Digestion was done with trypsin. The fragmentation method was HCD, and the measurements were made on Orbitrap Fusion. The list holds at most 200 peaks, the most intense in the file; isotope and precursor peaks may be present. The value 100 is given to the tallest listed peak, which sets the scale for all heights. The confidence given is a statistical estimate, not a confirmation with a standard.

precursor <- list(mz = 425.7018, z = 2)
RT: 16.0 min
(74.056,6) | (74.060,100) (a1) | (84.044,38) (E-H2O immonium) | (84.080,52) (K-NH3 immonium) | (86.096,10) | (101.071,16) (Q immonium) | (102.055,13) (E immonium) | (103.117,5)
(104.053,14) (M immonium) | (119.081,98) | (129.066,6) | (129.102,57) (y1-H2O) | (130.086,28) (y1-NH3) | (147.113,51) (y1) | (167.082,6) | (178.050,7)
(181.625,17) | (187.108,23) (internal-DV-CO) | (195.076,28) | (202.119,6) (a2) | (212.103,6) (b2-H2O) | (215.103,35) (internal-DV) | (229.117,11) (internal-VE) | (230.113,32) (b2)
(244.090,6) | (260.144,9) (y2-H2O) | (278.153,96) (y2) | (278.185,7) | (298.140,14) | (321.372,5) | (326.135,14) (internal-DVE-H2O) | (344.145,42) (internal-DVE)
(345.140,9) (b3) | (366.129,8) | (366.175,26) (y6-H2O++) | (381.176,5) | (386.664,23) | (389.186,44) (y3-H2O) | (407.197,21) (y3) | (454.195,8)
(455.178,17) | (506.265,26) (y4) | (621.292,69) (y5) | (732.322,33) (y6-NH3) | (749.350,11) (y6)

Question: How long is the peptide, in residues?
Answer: It has 7 residues.

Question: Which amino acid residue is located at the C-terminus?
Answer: K = lysine.

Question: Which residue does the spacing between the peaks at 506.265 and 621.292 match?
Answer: Peak-to-peak difference 115.027; matches aspartate (D), residue mass 115.027.

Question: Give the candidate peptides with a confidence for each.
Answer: TQDVEMK (99%)

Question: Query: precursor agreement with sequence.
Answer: Theoretical m/z 425.7024; mass error -1.4 ppm.